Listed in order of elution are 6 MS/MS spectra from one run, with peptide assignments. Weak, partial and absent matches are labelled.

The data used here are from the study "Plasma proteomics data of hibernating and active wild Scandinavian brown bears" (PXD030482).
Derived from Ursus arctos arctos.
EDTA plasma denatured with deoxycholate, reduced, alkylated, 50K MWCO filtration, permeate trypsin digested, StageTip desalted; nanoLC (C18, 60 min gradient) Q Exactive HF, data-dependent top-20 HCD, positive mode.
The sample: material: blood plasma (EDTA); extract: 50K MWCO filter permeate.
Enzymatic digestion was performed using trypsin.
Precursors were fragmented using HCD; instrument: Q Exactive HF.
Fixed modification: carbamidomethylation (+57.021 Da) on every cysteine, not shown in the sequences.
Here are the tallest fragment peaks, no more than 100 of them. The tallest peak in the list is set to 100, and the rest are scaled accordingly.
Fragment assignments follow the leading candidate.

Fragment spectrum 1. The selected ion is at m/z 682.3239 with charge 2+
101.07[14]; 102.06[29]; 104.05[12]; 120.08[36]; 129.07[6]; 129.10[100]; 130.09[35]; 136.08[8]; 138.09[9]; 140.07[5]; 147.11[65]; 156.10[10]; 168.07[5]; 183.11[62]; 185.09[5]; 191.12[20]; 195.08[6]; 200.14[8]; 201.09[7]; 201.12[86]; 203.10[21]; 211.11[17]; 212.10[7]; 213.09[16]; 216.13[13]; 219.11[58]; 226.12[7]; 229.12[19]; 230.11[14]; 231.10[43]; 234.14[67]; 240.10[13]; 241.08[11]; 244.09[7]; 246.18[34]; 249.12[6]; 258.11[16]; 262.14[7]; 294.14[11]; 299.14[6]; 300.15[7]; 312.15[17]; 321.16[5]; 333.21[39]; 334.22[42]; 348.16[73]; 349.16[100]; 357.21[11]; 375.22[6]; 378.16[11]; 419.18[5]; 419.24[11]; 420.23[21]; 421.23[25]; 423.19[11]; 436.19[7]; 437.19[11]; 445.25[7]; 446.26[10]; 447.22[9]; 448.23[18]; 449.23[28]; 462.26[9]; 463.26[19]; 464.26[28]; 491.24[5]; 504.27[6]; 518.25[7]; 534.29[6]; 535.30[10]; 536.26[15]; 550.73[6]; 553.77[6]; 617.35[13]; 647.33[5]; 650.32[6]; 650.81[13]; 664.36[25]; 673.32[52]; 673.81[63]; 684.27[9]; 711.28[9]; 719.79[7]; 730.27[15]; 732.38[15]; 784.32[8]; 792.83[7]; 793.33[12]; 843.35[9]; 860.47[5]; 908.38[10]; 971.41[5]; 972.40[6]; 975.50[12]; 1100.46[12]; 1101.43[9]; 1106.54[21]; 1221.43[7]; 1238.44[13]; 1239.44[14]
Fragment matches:
147.11	y1
246.18	y2
375.22	y3
504.27	y4
617.35	y5
732.38	y6
860.47	y7
975.50	y8
1106.54	y9
553.77	y9++
258.11	b2
129.10	y1-H2O
130.09	y1-NH3
357.21	y3-H2O
240.10	b2-H2O
241.08	b2-NH3
730.27	b6-NH3
843.35	b7-NH3
971.41	b8-H2O
972.40	b8-NH3
1100.46	b9-H2O
1101.43	b9-NH3
550.73	b9-H2O++
101.07	a1
230.11	a2
673.32	parent-H2O++
673.81	parent-NH3++
102.06	imm. E
104.05	imm. M
Candidate: QEMS[+27.9949]KDLEEVK
Posterior probability: 90%
Could also be: -

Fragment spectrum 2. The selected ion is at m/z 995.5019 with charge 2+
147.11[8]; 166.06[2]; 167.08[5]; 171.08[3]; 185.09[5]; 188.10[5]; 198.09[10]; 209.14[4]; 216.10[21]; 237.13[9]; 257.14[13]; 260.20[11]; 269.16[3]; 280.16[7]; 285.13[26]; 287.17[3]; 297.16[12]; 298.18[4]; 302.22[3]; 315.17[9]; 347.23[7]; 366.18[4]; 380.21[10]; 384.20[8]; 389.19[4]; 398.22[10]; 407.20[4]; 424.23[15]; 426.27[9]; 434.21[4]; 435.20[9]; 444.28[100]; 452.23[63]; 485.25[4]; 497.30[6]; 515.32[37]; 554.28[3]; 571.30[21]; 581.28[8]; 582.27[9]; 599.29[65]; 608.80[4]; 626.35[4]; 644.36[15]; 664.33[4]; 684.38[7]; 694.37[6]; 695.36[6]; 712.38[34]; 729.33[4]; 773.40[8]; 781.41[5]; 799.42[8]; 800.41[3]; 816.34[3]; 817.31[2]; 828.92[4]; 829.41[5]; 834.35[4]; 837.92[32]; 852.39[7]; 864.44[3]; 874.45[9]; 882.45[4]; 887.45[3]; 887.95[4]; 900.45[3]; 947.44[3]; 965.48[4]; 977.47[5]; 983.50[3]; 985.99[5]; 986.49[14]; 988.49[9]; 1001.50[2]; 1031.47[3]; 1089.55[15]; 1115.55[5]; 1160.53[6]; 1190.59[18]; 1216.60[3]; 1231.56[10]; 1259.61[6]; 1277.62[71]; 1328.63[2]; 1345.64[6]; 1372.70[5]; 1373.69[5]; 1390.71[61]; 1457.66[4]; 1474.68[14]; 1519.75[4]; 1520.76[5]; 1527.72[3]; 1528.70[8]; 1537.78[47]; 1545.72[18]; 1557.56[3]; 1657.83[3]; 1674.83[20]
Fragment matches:
147.11	y1
260.20	y2
347.23	y3
444.28	y4
515.32	y5
644.36	y6
773.40	y7
874.45	y8
988.49	y9
1089.55	y10
1190.59	y11
1277.62	y12
1390.71	y13
1537.78	y14
1674.83	y15
837.92	y15++
887.45	y16++
216.10	b2
315.17	b3
452.23	b4
599.29	b5
712.38	b6
900.45	b8
1001.50	b9
1115.55	b10
1216.60	b11
608.80	b11++
1345.64	b12
1474.68	b13
1545.72	b14
426.27	y4-H2O
497.30	y5-H2O
626.35	y6-H2O
1259.61	y12-H2O
1372.70	y13-H2O
1373.69	y13-NH3
1519.75	y14-H2O
1520.76	y14-NH3
828.92	y15-H2O++
829.41	y15-NH3++
198.09	b2-H2O
297.16	b3-H2O
434.21	b4-H2O
435.20	b4-NH3
581.28	b5-H2O
582.27	b5-NH3
694.37	b6-H2O
695.36	b6-NH3
781.41	b7-H2O
882.45	b8-H2O
983.50	b9-H2O
1457.66	b13-NH3
729.33	b13-NH3++
1528.70	b14-NH3
188.10	a2
287.17	a3
424.23	a4
571.30	a5
684.38	a6
985.99	parent-H2O++
986.49	parent-NH3++
167.08	int PS-H2O
185.09	int PS
209.14	int VH-CO
237.13	int VH
257.14	int HF-CO
280.16	int PSL-H2O
285.13	int HF
298.18	int PSL
384.20	int VHF
398.22	int HFI
485.25	int TVHF
887.95	y16++ isotope
Candidate: NTVHFISTTNTEEAPSLK via the M+1 peak
Posterior probability: 99%
Could also be: -

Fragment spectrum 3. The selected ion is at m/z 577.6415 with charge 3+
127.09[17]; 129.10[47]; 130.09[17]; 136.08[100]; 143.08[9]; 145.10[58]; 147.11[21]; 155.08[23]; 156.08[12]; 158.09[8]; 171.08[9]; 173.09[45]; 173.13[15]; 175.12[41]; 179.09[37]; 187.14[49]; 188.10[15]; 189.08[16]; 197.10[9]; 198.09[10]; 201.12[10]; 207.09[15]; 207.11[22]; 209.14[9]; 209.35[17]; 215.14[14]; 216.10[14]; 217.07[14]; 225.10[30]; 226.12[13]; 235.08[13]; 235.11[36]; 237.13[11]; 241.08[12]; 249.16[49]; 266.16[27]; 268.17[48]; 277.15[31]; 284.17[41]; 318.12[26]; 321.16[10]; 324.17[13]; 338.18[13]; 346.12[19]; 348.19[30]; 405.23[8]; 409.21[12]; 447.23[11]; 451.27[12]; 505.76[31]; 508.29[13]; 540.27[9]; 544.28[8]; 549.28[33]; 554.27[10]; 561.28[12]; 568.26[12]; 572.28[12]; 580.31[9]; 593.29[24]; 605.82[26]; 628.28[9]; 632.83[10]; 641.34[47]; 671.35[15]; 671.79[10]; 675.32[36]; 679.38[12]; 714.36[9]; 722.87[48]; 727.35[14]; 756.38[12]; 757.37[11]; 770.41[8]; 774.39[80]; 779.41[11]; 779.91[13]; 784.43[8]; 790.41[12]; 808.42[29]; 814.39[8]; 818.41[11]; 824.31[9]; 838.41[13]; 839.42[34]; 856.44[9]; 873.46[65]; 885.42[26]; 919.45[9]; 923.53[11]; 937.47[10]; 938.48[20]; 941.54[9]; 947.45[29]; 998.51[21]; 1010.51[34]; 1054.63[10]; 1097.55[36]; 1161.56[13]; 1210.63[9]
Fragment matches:
147.11	y1
284.17	y2
447.23	y3
561.28	y4
675.32	y5
774.39	y6
873.46	y7
1010.51	y8
505.76	y8++
1097.55	y9
549.28	y9++
1210.63	y10
605.82	y10++
641.34	y11++
722.87	y12++
779.41	y13++
173.09	b2
129.10	y1-H2O
130.09	y1-NH3
266.16	y2-H2O
757.37	y6-NH3
856.44	y7-NH3
540.27	y9-H2O++
632.83	y11-NH3++
714.36	y12-NH3++
770.41	y13-H2O++
155.08	b2-H2O
268.17	b3-H2O
145.10	a2
173.13	int LS-CO
187.14	int TL-CO
197.10	int SH-CO
201.12	int LS
207.09	int SH-H2O
207.11	int YA-CO
209.14	int HV-CO
215.14	int TL
225.10	int SH
235.11	int YA
237.13	int HV
249.16	int LY-CO
277.15	int LY
324.17	int SHV
338.18	int LSH
348.19	int LYA
136.08	imm. Y
779.91	y13++ isotope
Candidate: ATLYALSHVVNNYHK via the M+1 peak
Posterior probability: 99%
Could also be: -

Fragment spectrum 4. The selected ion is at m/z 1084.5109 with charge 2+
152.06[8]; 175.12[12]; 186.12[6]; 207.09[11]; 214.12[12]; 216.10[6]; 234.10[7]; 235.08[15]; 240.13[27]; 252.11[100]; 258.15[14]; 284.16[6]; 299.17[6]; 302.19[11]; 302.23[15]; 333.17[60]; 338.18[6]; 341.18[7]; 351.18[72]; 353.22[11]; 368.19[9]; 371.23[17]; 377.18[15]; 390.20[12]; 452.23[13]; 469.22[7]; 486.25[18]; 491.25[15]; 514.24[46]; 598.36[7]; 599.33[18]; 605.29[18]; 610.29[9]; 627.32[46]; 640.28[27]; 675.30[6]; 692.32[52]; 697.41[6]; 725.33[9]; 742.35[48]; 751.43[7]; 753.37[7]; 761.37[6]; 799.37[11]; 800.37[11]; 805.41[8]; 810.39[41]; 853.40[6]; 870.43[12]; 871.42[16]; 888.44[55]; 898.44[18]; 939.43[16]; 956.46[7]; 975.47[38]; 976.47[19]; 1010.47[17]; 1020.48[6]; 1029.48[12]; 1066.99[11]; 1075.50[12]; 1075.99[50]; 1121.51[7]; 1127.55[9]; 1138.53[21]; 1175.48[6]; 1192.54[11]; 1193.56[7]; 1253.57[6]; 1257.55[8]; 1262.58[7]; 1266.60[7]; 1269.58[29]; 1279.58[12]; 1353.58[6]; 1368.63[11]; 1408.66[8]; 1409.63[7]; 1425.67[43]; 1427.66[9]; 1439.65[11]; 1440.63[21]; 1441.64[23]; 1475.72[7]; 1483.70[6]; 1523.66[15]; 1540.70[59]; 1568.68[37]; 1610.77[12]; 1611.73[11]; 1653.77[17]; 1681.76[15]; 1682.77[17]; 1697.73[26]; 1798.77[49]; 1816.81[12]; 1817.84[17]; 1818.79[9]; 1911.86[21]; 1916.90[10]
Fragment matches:
390.20	y3
491.25	y4
605.29	y5
692.32	y6
888.44	y8
975.47	y9
1138.53	y10
1269.58	y11
1368.63	y12
1425.67	y13
1540.70	y14
1653.77	y15
1816.81	y16
252.11	b2
351.18	b3
514.24	b4
627.32	b5
742.35	b6
799.37	b7
898.44	b8
1029.48	b9
1192.54	b10
1279.58	b11
640.28	b11++
1475.72	b13
258.15	y2-H2O
675.30	y6-NH3
870.43	y8-H2O
871.42	y8-NH3
1121.51	y10-NH3
1408.66	y13-NH3
1523.66	y14-NH3
234.10	b2-H2O
235.08	b2-NH3
333.17	b3-H2O
610.29	b5-NH3
725.33	b6-NH3
486.25	a4
599.33	a5
1075.50	parent-NH3++
186.12	int NV-CO
214.12	int NV
216.10	int NT
284.16	int SPV
377.18	int NVY
800.37	b7 isotope
1075.99	parent-NH3++ isotope
Candidate: HNVYIN[+0.9840]GVMYSPVSNTNEK via the M+1 peak
Posterior probability: 90%
Could also be: -

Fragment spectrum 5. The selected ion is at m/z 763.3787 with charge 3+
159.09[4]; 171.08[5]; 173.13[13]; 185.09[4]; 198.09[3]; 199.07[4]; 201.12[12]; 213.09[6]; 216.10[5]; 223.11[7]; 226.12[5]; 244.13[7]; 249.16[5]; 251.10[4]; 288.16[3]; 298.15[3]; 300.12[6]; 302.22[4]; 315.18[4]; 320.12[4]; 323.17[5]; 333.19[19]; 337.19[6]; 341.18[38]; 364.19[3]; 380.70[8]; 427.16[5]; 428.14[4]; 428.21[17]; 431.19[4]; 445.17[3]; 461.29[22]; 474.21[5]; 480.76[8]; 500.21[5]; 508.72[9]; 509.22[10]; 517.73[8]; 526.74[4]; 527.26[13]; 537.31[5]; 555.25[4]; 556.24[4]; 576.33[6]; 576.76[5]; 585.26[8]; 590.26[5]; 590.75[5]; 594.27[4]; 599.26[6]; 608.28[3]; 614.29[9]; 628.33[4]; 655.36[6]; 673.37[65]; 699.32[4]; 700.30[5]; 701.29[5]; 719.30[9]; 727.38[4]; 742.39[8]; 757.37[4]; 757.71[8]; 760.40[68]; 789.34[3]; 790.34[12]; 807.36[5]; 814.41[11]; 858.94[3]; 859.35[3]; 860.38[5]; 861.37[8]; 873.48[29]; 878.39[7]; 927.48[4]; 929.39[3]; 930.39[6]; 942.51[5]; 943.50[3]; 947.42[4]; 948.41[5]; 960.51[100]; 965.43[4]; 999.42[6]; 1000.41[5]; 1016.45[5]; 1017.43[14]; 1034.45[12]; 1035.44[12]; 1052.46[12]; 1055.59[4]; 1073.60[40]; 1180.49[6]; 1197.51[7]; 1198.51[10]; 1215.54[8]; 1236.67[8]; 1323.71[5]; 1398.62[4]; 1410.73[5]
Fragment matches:
333.19	y2
461.29	y3
673.37	y5
337.19	y5++
760.40	y6
380.70	y6++
873.48	y7
960.51	y8
480.76	y8++
1073.60	y9
537.31	y9++
1236.67	y10
1323.71	y11
1410.73	y12
216.10	b2
445.17	b4
807.36	b7
878.39	b8
965.43	b9
1052.46	b10
526.74	b10++
1215.54	b11
315.18	y2-H2O
655.36	y5-H2O
742.39	y6-H2O
942.51	y8-H2O
943.50	y8-NH3
1055.59	y9-H2O
198.09	b2-H2O
199.07	b2-NH3
427.16	b4-H2O
428.14	b4-NH3
555.25	b5-H2O
556.24	b5-NH3
719.30	b6-NH3
790.34	b7-NH3
861.37	b8-NH3
431.19	b8-NH3++
947.42	b9-H2O
948.41	b9-NH3
474.21	b9-H2O++
1034.45	b10-H2O
1035.44	b10-NH3
517.73	b10-H2O++
1197.51	b11-H2O
1198.51	b11-NH3
599.26	b11-H2O++
1398.62	b13-NH3
699.32	b13-H2O++
757.37	parent-H2O+++
757.71	parent-NH3+++
173.13	int LS-CO
185.09	int SP
201.12	int LS
213.09	int PD
223.11	int SY-CO
244.13	int N[+0.9840]K
251.10	int SY
300.12	int SPD
341.18	int PDK
364.19	int SYL
428.21	int SPDK
527.26	int PDKW
159.09	imm. W
Candidate: QSNN[+0.9840]KYAASSYLSLSPDKWK
Posterior probability: 55%
Could also be: QSN[+0.9840]NKYAASSYLSLSPDKWK, probability 45%
Too few site-determining ions to place the modification firmly.

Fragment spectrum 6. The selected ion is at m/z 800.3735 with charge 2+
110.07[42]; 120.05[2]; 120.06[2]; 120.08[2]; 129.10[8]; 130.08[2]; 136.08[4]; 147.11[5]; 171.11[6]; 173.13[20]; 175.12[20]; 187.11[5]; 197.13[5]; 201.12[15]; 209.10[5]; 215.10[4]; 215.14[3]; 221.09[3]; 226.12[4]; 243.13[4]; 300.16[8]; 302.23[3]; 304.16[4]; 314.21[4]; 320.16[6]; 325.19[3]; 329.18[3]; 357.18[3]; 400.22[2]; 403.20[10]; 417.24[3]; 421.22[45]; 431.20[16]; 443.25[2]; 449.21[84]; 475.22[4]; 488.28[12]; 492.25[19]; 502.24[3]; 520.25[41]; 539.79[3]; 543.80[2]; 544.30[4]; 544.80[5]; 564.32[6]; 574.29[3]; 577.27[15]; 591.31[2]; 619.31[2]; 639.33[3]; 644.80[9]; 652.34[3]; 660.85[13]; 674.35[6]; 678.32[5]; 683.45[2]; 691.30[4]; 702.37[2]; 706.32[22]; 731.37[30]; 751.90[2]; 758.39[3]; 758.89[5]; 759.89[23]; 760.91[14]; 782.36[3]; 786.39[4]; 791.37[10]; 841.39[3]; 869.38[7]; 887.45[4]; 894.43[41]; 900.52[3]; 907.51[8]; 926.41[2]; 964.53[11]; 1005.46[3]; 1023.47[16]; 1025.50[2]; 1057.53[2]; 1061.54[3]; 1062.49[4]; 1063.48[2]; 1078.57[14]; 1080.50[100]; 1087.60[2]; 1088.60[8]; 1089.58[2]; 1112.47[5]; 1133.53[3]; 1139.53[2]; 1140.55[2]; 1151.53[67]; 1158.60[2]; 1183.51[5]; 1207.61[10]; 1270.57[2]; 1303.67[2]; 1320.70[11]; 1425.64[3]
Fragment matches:
175.12	y1
492.25	y4
639.33	y5
786.39	y6
887.45	y7
1139.53	y9
1270.57	y10
201.12	b2
329.18	b3
475.22	y4-NH3
691.30	y11-NH3++
173.13	a2
791.37	parent-NH3++
110.07	imm. H
120.08	imm. F
136.08	imm. Y
Candidate: TVQMDHTFFPGYR via the M+1 peak
Posterior probability: 55%
Could also be: none of these, probability 45%